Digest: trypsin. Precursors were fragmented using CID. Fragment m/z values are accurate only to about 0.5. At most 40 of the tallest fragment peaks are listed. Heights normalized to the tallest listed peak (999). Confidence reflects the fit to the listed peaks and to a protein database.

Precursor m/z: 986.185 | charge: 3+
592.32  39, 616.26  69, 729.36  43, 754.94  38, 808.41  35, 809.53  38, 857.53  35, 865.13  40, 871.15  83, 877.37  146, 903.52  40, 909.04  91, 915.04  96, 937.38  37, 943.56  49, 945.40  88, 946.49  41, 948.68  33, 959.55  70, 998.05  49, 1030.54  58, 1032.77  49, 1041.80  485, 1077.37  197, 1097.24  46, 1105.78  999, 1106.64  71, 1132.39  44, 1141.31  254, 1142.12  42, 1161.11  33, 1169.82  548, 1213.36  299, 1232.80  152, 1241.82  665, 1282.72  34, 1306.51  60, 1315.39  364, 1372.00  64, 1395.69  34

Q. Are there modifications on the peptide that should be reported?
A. Yes, list carbamidomethylation on C12.

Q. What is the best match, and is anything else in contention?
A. ITIFGSGAGASC[Carbamidomethyl]VNLLILSHHSEGLFQK (0.99)

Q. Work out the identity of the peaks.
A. y20++ at 1105.78; y24++ at 1241.82; y22++ at 1169.82; y18++ at 1041.80; y25++ at 1315.39; y23++ at 1213.36; y21++ at 1141.31; y19++ at 1077.37; y24-H2O++ at 1232.80; y25+++ at 877.37; y26+++ at 915.04; y16-H2O++ or y26-H2O+++ at 909.04; y8 at 945.40; y25-H2O+++ at 871.15; y26++ at 1372.00; b8-H2O at 729.36; y8 M+1 at 946.49; y5 at 592.32; y13++ at 754.94; y7 at 808.41; b10-H2O at 857.53; y12 at 1395.69; y11 at 1282.72; y27+++ at 948.68

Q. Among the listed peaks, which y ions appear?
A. y5, y7, y8, y11, y12, y13, y18, y19, y20, y21, y22, y23, y24, y25, y26 and y27.

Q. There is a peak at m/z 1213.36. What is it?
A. The ion at m/z 1213.36 is y23++, corresponding to the last 23 residues (SGAGASCVNLLILSHHSEGLFQK), charge 2+.

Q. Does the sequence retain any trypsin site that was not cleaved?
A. Zero.